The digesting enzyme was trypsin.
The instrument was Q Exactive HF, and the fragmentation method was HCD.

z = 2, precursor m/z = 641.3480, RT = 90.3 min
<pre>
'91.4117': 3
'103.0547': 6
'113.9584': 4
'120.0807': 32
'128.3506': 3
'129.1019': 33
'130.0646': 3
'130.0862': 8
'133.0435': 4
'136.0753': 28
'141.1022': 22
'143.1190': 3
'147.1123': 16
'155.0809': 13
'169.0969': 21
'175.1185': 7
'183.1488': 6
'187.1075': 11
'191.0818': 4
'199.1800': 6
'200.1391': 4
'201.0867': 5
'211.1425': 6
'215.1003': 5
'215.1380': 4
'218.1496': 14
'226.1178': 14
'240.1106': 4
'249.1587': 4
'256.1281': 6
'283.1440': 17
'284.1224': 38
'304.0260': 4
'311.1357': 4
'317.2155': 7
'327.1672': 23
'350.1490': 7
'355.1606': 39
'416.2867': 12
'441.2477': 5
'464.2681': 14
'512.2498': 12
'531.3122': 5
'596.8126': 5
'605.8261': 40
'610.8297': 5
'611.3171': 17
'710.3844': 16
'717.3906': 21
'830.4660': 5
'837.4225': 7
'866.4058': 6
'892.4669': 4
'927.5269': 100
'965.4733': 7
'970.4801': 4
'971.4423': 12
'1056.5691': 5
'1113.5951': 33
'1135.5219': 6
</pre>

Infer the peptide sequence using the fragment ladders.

The precursor m/z of 641.3480 at charge 2+ translates to a neutral mass of 1280.681 Da.

y ladder from the C-terminus, baseline water + proton = 19.018:
y1 147.1123: +128.0945 = K
y2 218.1496: +71.0373 = A
y3 317.2155: +99.0659 = V
y4 416.2867: +99.0712 = V
y5 531.3122: +115.0255 = D
y6 717.3906: +186.0784 = W
y8 927.5269: +210.1363 = possibly L/I + P
y9 1056.5691: +129.0422 = E
y10 1113.5951: +57.0260 = G
Last y -> MH+ (whole peptide): 168.09 = possibly A + P

b series, read from the N-terminus, beginning at a proton (1.007):
b2 169.0969: +168.0896 = possibly A + P
b3 226.1178: +57.0209 = G
b4 355.1606: +129.0428 = E
b(n) 866.4058: +511.2452 = an unassigned stretch
b(n) 965.4733: +99.0675 = V
From the last b ion to the whole peptide (MH+, less water): 298.20 = an unassigned stretch

The steps fix <gap 168.0896>GE<gap 210.1363>WDVVAK, where a mass stands for residues that they leave open.

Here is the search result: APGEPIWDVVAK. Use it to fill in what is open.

168.0896: AP, 168.090 by calculation
210.1363: PI, 210.137 by calculation
The whole peptide comes to 1280.676 Da, against 1280.681 measured.

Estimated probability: 0.99
Peak assignments: y1 = 147.11, y2 = 218.15, y3 = 317.22, y4 = 416.29, y5 = 531.31, y6 = 717.39, y8 = 927.53, y8^2 = 464.27, y9 = 1056.57, y10 = 1113.60, y11^2 = 605.83, b2 = 169.10, b3 = 226.12, b4 = 355.16, b8 = 866.41, b9 = 965.47, y1-H2O = 129.10, y1-NH3 = 130.09, y2-H2O = 200.14, a2 = 141.10, a4 = 327.17, internal PG = 155.08, internal PI-CO = 183.15, internal DV-CO = 187.11, internal PI = 211.14, internal DV = 215.10, internal PGE = 284.12, internal PIWD = 512.25, internal PIWDV = 611.32, internal PIWDVV = 710.38